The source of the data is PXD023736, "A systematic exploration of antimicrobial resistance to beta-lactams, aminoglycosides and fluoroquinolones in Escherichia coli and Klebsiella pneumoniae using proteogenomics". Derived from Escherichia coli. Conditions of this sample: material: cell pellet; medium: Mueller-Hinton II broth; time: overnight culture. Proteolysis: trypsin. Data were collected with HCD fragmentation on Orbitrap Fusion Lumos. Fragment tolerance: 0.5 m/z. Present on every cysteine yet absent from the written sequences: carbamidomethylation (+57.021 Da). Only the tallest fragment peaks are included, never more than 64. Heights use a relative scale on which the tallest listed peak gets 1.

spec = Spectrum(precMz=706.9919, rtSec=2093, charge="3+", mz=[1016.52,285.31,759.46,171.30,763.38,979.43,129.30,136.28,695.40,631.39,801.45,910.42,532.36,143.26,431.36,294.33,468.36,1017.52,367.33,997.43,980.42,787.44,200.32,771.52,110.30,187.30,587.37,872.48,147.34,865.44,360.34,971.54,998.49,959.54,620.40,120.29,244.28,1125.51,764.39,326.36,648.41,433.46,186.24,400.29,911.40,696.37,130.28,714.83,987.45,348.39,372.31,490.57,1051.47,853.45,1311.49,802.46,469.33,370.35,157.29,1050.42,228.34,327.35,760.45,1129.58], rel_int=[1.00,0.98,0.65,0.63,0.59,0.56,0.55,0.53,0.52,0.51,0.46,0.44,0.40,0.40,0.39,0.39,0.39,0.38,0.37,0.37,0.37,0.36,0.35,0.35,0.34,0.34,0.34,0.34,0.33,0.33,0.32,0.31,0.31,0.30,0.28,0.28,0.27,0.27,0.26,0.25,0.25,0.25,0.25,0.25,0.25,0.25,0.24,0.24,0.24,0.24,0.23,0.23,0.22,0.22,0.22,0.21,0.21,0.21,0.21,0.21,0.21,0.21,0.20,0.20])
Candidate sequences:
1. (pyro)-QTLGQHDFSAGEGLYTHM(ox)K (0.99)
Modifications: cyclisation to pyroglutamate on the N-terminus and oxidation on M18; Chemical formula: C92H135N25O31S; Share of listed intensity explained: 35%; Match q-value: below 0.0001; From protein: Aspartate--ammonia ligase (asnA, P63624); Protein's organism: Escherichia coli; Stretches of unproven order: Q1-L3, G4-H6
Annotated peaks: Imm-H at 110.30, Imm-F at 120.29, Imm-Y at 136.28, y1 at 147.34, y2 at 294.33, b3 at 326.36, y5(2+) at 348.39, y3 at 431.36, y7(2+) at 433.46, b9-H2O(2+) at 490.57, y4 at 532.36, a6 at 620.40, b6 at 648.41, y5 at 695.40, y5 isotope at 696.37, b7 at 763.38, b7 isotope at 764.39, y7 at 865.44, b8 at 910.42, b8 isotope at 911.40, b9 at 997.43, y9 at 1051.47, b11 at 1125.51, b13 at 1311.49